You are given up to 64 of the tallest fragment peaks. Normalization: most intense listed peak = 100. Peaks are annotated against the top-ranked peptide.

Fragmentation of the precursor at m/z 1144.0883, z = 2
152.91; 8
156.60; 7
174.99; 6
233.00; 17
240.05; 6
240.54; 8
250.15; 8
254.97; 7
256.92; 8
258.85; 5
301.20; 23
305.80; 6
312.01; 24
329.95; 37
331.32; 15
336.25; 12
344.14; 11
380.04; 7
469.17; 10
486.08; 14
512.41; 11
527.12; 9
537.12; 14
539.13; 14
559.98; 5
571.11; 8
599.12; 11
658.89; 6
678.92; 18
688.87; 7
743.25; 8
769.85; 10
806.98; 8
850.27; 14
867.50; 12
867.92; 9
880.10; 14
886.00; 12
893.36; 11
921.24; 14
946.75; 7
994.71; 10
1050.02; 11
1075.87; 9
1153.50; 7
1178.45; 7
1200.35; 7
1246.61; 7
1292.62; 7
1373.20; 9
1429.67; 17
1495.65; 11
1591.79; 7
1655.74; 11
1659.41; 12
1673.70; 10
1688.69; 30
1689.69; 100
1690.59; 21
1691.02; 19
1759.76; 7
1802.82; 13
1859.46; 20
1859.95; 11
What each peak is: 174.99: y1, 850.27: y7, 921.24: y8, 1591.79: y15, 1688.69: y16, 301.20: b3, 486.08: b5, 599.12: b6, 256.92: y2-NH3, 469.17: b5-NH3, 571.11: a6, 1153.50: a12
Potential peptides:
  TAQQGIPVSDLAANAPSQYTVR: good
Modified residues: none
Intensity explained: 18%
Precursor neutral mass: 2286.162 Da
Order taken from the database: T1-Q3, Q4-G5, V8-N14, P16-V21

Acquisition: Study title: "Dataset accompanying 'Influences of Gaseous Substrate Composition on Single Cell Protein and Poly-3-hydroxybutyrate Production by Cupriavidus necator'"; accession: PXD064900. The sample comes from Cupriavidus necator H16. Cupriavidus necator was grown in bioreactors on different H2:CO2 gas ratios (1:1, 3:1, 8:1) to study single cell protein and PHB production. Cell pellets were sampled on days 0, 1 and 7 for label-free proteomics to compare protein expression across gas ratios and time. Sample details: strain: H16 (ATCC 17699); material: cell pellet; medium: defined minimal medium DSM 55 modified. The enzyme used for digestion was trypsin. Note that the instrument was Orbitrap Fusion Lumos. Fragment m/z values are accurate only to about 0.5.